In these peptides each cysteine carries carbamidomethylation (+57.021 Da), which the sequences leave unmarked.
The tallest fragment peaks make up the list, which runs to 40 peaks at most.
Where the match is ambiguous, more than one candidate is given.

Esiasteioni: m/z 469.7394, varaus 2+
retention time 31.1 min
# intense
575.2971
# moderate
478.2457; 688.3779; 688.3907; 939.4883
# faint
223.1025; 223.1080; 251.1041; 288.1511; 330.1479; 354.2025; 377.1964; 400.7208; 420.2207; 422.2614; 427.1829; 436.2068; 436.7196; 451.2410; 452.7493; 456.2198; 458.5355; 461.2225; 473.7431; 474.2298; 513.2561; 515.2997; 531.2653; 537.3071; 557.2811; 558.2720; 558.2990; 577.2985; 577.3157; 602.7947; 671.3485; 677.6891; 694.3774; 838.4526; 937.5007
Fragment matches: 575.2971 = y5; 688.3779 = y6; 478.2457 = y4; 251.1041 = b2; 557.2811 = y5-H2O; 223.1080 = a2; 330.1479 = internal PTM; 461.2225 = parent-NH3++; 558.2720 = y5-NH3; 671.3485 = y6-NH3; 377.1964 = y3; 288.1511 = y5++
Sequences that fit: {"SYLPTMAR": "99%"}
Modified residues: none
Theoretical neutral mass: 937.4691 Da
Precursor mass error: -5.2 ppm
Matched intensity: 70%
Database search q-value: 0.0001
Source protein: Type IX secretion system protein PorV domain-containing protein (D1631_08170, A0A3M7LDE2)
Residues: 234-241
Taxon: Chryseobacterium nematophagum
Observed mass: 937.464 Da
Order taken from the database: S1-Y2, M6-R8

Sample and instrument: Sample source (organism): Chryseobacterium nematophagum. Experimental condition: material: culture supernatant (secreted proteins); time: overnight culture; extract: TCA precipitation. Digestion enzyme: trypsin. For these measurements the instrument was timsTOF HT.